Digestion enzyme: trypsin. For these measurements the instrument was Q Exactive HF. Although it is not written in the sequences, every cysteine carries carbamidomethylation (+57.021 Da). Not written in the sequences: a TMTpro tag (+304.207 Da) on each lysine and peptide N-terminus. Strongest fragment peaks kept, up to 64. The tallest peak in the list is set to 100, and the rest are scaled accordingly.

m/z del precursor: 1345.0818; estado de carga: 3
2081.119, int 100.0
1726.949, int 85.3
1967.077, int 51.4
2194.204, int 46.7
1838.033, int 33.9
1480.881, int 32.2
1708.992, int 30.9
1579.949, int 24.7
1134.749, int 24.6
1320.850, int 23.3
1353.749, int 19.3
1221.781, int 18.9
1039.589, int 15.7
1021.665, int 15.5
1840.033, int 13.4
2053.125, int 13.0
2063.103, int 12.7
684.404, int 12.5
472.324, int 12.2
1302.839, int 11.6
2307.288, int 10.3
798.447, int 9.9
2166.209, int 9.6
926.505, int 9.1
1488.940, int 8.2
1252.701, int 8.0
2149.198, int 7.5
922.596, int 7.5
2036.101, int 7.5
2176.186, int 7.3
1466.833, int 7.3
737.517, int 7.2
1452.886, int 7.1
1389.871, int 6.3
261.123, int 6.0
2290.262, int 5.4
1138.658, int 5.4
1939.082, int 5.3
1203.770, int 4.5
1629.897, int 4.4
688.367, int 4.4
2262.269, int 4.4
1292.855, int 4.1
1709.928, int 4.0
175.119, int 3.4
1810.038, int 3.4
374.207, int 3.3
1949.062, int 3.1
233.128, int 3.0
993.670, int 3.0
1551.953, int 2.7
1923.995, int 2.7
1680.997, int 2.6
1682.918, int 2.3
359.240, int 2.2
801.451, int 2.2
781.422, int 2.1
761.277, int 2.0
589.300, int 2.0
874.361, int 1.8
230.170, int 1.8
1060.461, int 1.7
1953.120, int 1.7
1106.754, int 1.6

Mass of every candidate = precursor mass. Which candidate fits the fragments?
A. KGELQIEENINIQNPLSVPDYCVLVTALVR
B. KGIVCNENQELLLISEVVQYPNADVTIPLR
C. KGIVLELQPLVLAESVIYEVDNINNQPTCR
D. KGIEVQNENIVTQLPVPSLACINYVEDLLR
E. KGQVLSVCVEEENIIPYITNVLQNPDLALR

Option E, KGQVLSVCVEEENIIPYITNVLQNPDLALR.

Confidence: 0.99
Matched peaks: 175.119 y(1) | 233.128 int. PY-28 | 261.123 int. PY | 359.240 y(3) | 374.207 int. IPY | 472.324 y(4) | 589.300 int. PYITN | 684.404 y(6) | 688.367 int. PYITNV | 737.517 b(1) | 781.422 y(7)-17 | 798.447 y(7) | 922.596 b(3) | 926.505 y(8) | 993.670 a(4) | 1021.665 b(4) | 1039.589 y(9) | 1106.754 a(5) | 1134.749 b(5) | 1138.658 y(10) | 1203.770 b(6)-18 | 1221.781 b(6) | 1252.701 y(11) | 1292.855 a(7) | 1302.839 b(7)-18 | 1320.850 b(7) | 1353.749 y(12) | 1452.886 a(8) | 1466.833 y(13) | 1480.881 b(8) | 1551.953 a(9) | 1579.949 b(9) | 1629.897 y(14) | 1680.997 a(10) | 1708.992 b(10) | 1709.928 y(15)-17 | 1726.949 y(15) | 1810.038 a(11) | 1838.033 b(11) | 1840.033 y(16) | 1939.082 a(12) | 1949.062 b(12)-18 | 1953.120 y(17) | 1967.077 b(12) | 2053.125 a(13) | 2063.103 b(13)-18 | 2081.119 b(13) | 2166.209 a(14) | 2176.186 b(14)-18 | 2194.204 b(14) | 2290.262 b(15)-17 | 2307.288 b(15)